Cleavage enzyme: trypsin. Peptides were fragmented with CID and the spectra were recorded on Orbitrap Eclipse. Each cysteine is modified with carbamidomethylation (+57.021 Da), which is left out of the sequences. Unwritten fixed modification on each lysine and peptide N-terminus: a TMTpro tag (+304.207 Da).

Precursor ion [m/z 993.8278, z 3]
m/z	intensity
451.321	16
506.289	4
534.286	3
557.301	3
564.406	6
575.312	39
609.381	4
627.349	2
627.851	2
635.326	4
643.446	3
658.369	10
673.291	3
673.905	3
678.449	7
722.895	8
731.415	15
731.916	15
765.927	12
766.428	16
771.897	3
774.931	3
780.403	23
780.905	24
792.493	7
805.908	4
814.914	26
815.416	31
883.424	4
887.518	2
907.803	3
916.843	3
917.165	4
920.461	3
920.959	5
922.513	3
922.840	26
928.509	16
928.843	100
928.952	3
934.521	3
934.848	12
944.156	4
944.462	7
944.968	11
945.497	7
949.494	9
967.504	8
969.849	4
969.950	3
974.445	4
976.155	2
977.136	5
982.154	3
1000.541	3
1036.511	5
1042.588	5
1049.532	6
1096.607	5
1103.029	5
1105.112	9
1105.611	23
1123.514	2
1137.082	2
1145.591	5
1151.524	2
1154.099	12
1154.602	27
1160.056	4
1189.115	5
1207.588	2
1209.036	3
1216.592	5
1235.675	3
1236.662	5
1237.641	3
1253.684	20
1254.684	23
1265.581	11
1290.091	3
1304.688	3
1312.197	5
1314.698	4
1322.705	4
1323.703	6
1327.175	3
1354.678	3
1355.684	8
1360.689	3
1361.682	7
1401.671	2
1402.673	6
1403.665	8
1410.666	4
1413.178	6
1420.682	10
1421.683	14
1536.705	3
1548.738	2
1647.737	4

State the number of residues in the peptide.
17 residues in total.

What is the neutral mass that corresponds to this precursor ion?
2978.462 Da, found by subtracting 1.00728 from the m/z and multiplying the difference by 3.

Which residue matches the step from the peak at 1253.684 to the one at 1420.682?
The observed gap, 166.998, agrees with the residue mass of serine (S) with phosphorylation, 166.998.

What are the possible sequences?
1. SNS(ph)PLKEDS(ph)PNSYNNIK (95%)

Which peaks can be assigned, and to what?
y_1 (451.321), y_2 (564.406), y_3 (678.449), y_4 (792.493), y_6 (1042.588), y_8 (1253.684), y_8++ (627.349), y_9 (1420.682), y_14++ (1154.099), b_2 (506.289), b_3 (673.291), b_5 (883.424), b_6++ (658.369), b_7++ (722.895), b_8++ (780.403), b_14++ (1151.524), y_8-H2O (1235.675), y_8-NH3 (1236.662), y_9-H3PO4 (1322.705), y_9-H2O (1402.673), y_9-NH3 (1403.665), y_11-NH3 (1647.737), y_14-H3PO4++ (1105.112), y_14-NH3++ (1145.591), b_3-H3PO4 (575.312), b_6-H3PO4++ (609.381), b_7-H3PO4++ (673.905), b_8-H3PO4++ (731.415), b_8-NH3++ (771.897), b_9-H3PO4++ (814.914), b_11-H3PO4++ (920.461), internal PLK (643.446), internal PLKED (887.518), y_8++ isotope (627.851), b_8-H3PO4++ isotope (731.916), b_8++ isotope (780.905), b_9-H3PO4++ isotope (815.416), b_11-H3PO4++ isotope (920.959), y_14-H3PO4++ isotope (1105.611), y_14++ isotope (1154.602), y_8 isotope (1254.684), y_9-H3PO4 isotope (1323.703), y_9 isotope (1421.683)